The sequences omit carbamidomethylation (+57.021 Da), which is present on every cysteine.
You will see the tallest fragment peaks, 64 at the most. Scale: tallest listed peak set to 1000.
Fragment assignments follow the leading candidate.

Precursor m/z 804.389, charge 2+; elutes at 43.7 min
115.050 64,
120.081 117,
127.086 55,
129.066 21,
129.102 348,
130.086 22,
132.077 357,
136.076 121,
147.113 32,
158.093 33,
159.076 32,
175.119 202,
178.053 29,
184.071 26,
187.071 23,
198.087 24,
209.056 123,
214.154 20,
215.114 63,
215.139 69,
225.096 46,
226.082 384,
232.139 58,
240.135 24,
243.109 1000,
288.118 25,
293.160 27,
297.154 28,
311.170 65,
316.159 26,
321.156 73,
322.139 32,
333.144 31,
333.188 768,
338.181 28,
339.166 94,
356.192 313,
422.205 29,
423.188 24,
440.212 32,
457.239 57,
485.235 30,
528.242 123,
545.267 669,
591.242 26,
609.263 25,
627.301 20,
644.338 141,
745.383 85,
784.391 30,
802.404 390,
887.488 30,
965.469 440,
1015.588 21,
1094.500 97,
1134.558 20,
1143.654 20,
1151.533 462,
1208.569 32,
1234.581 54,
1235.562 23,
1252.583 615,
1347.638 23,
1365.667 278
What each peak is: 175.119 y1 +R | 232.139 y2 +G | 333.188 y3 +T | 545.267 y5 +PD | 644.338 y6 +V | 745.383 y7 +T | 802.404 y8 +G | 965.469 y9 +Y | 1151.533 y11 +GE | 1252.583 y12 +T | 1365.667 y13 +L | 243.109 b2 +NQ | 356.192 b3 +L | 457.239 b4 +T | 158.093 y1-NH3 | 316.159 y3-NH3 | 528.242 y5-NH3 | 784.391 y8-H2O | 1235.562 y12-NH3 | 225.096 b2-H2O | 226.082 b2-NH3 | 338.181 b3-H2O | 339.166 b3-NH3 | 440.212 b4-NH3 | 215.114 a2 | 159.076 internal-TG | 187.071 internal-GE | 215.139 internal-LT | 288.118 internal-TGE | 322.139 internal-YGT | 136.076 Imm-Y
Ranking: {"NQLTGEYGTVPDTGR": 0.99}
Calculated mass: 1606.7587 Da
Share of listed intensity explained: 77%
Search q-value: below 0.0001
Neutral mass: 1606.763 Da

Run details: The sample is from Dreissena polymorpha. The proteins underwent trypsin digestion. Tandem mass spectra were obtained on Q Exactive HF.